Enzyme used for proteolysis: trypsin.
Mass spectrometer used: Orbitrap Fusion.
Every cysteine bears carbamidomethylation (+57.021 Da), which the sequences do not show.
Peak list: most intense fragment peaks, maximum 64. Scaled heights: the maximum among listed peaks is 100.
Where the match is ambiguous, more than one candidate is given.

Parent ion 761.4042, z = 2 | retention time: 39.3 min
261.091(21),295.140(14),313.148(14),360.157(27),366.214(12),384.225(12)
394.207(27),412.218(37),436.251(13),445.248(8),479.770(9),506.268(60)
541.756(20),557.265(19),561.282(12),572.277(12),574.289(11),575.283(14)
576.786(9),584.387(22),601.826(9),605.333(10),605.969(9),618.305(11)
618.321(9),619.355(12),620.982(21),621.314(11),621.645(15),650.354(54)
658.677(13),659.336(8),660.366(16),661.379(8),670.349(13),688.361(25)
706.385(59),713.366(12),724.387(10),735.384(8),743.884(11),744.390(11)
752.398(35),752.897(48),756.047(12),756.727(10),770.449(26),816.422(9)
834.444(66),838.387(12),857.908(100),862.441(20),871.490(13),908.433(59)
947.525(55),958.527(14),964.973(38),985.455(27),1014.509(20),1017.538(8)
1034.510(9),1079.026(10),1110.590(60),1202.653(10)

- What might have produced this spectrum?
  GPGTVYIQSLPFSR
Assignment confidence: confident, 99%

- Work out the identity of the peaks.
  295.14 b4-H2O, 313.15 b4, 384.23 a5, 394.21 b5-H2O, 412.22 b5, 506.27 y4, 557.27 b6-H2O, 575.28 b6, 605.33 y10^2+, 619.36 y5, 660.37 a7, 670.35 b7-H2O, 688.36 b7, 706.39 y6, 724.39 y13-NH3^2+, 752.40 p-H2O^2+, 752.90 p-NH3^2+, 816.42 b8, 834.44 y7, 947.53 y8, 1110.59 y9
Probably mixed in: FYLHYNFPPFSTGEAKPLR (3+), giving 561.28 b4, 584.39 y5, 770.45 y7, 838.39 b6, 958.53 y9, 985.46 b7, 1202.65 y11